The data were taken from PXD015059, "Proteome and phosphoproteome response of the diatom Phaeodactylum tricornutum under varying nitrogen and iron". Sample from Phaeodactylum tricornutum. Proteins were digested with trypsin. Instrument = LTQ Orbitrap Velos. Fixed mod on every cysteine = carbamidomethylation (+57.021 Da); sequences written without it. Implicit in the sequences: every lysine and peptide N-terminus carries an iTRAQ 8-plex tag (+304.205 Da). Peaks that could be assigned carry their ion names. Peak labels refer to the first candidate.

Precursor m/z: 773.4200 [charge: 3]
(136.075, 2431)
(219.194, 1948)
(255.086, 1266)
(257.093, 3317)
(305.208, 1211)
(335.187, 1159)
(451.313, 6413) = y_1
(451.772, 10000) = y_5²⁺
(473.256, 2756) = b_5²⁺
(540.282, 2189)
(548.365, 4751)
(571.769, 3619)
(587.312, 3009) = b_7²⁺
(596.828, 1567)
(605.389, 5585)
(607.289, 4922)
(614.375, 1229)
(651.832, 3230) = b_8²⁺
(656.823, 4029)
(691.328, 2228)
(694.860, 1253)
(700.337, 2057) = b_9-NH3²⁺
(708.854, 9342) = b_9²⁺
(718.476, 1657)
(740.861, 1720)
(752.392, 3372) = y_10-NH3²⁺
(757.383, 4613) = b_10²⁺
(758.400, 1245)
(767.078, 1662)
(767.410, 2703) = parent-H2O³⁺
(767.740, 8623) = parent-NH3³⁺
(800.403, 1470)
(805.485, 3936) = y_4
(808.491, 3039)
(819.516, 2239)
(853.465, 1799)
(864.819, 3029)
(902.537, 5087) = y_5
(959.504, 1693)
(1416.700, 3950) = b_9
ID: ELHNFIDENPPAWK (confidence 0.90)
Modified residues: only the fixed ones; Formula: C93[13C]14H160N26[15N]2O29; Calculated mass: 2317.2316 Da; Backbone bonds with an ion: 6 of 13; Observed mass: 2317.238 Da; Order taken from the database: E1-F5, I6-D7, P11-W13